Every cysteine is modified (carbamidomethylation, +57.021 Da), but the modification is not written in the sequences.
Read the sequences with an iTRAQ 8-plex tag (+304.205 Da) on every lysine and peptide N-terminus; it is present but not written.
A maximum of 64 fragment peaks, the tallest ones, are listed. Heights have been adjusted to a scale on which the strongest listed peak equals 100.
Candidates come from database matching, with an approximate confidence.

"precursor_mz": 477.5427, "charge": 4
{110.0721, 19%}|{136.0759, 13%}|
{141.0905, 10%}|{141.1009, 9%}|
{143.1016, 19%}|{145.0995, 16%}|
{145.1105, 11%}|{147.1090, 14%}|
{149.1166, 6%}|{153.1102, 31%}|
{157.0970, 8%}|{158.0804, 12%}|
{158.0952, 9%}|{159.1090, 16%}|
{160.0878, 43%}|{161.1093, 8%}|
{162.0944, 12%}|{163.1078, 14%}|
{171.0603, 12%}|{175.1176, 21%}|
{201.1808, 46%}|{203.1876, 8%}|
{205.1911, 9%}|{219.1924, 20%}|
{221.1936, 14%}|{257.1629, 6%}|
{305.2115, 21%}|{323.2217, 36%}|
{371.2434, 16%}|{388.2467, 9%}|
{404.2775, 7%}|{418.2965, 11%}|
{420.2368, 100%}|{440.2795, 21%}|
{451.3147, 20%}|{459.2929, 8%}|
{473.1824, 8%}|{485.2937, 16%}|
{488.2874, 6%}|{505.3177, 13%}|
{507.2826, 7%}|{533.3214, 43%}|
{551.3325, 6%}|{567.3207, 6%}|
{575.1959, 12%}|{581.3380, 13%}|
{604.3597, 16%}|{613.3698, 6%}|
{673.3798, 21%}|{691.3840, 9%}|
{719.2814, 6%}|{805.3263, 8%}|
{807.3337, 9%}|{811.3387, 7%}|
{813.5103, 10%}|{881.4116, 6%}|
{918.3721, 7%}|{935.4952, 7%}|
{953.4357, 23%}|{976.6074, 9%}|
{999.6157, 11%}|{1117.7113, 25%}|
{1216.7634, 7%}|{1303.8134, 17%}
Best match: DLASVSLKNPVR
Match probability: 99%
PTMs: only the fixed ones; Calculated monoisotopic mass: 1906.1461 Da; Error: -2.3 ppm; Intensity explained: 32%; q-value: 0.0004; Organism: Mus musculus; Precursor neutral mass: 1906.142 Da
Fragment assignments: b(1) 420.2368, b(2) 533.3214, y(7) 1117.7113, b(4)-H2O 673.3798, y(1) 175.1176, cleaved tag 305.2115, y(9) 1303.8134, b(3) 604.3597, y(3) 371.2434, y(1)-NH3 158.0952, b(4) 691.3840, y(5)++ 459.2929, y(8) 1216.7634, y(2)-NH3 257.1629

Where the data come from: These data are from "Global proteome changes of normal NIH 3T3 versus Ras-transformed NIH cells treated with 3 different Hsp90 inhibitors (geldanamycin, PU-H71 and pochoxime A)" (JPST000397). Organism: Mus musculus. Experimental condition: material: cultured fibroblast cells; time: 24 h treatment; medium: DMEM with 10% fetal bovine serum; mixed in run: normal NIH-3T3 and Ras-transformed NIH-3T3 cells treated with vehicle (DMSO), geldanamycin, PU-H71 or pochoxime A. The proteins had been digested by trypsin. Instrument = TripleTOF 5600.